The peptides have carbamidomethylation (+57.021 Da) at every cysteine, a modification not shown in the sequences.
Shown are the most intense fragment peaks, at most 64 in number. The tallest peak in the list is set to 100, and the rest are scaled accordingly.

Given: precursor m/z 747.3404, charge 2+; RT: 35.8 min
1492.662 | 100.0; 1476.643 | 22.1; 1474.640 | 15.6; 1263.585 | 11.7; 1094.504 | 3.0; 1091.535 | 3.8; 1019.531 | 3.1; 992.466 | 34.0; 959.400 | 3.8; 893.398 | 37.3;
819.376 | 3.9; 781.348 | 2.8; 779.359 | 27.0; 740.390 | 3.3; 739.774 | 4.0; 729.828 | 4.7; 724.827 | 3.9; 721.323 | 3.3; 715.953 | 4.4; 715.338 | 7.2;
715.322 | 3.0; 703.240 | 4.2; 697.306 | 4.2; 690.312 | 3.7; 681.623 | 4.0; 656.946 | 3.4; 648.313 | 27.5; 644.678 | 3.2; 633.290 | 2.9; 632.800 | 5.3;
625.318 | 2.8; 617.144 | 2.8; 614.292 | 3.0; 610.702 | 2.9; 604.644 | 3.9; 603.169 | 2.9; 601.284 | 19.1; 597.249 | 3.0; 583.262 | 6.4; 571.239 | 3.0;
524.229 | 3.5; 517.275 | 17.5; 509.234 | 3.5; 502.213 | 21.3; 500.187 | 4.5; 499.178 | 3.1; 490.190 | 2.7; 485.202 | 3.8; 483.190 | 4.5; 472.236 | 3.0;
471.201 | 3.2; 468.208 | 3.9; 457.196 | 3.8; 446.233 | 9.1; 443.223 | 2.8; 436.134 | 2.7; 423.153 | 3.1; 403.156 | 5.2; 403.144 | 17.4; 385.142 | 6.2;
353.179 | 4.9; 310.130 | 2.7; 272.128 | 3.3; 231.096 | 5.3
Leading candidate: TEGDVVNMMADGVR
Confidence in the match: very strong
PTMs: none | Chemical formula: C59H100N18O23S2 | Calculated mass: 1492.6650 Da | Mass error: +0.8 ppm | Share of listed intensity explained: 46% | Protein match: Aminobenzoyl-glutamate transport protein (CCNA_00782, A0A0H3C6A0) | Observed mass: 1492.666 Da
Peak annotations:
- y4, 446.233
- y5 +A, 517.275
- y6 +M, 648.313
- y7 +M, 779.359
- y8 +N, 893.398
- y9 +V, 992.466
- y10 +V, 1091.535
- y12 +GD, 1263.585
- b2 +TE, 231.096
- b4 +GD, 403.144
- b5 +V, 502.213
- b6 +V, 601.284
- b7 +N, 715.322
- b4-18, 385.142
- b6-18, 583.262
- b7-18, 697.306
- b9-18, 959.400

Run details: This sample is of Caulobacter vibrioides NA1000 origin. Sample details: strain: NA1000; medium: PYE. Protease used: trypsin. The instrument in this experiment was timsTOF Pro.